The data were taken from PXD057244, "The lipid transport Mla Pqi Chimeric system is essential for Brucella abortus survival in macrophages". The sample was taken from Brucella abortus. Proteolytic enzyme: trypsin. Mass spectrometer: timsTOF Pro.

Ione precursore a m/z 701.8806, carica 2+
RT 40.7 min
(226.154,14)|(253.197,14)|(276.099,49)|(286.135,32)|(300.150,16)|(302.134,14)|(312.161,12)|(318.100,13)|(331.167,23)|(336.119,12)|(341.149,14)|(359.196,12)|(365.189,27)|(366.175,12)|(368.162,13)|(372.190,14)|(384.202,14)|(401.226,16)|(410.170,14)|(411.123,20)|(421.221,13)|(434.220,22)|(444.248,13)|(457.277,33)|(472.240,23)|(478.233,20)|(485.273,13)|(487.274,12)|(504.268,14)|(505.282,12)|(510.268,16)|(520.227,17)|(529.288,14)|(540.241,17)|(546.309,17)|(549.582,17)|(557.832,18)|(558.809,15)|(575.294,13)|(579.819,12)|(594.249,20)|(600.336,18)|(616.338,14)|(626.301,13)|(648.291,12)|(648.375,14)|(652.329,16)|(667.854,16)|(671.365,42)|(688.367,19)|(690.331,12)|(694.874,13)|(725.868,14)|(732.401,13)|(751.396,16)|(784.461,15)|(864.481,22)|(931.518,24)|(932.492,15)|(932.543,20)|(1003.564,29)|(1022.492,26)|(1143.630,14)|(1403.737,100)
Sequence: EVTAAFLAAGIDPK [probable, 90%]
Elemental formula: C64H103N15O20
Precursor mass error: -2.7 ppm
Backbone bonds with an ion: 6 of 13
Neutral mass: 1401.747 Da
Order not fixed by the main ion series: E1-A5, G10-I11, D12-K14
Assigned peaks: [(226.154, "y2-H2O"), (312.161, "b3-H2O"), (359.196, "y3"), (444.248, "a5"), (472.240, "b5"), (529.288, "y5"), (600.336, "y6"), (671.365, "y7"), (732.401, "b7"), (784.461, "y8"), (931.518, "y9")]
Likely co-fragmented peptide: FGYDGIVFATDAK [z=2] - b3 368.162, y6 652.329, y7 751.396, y8 864.481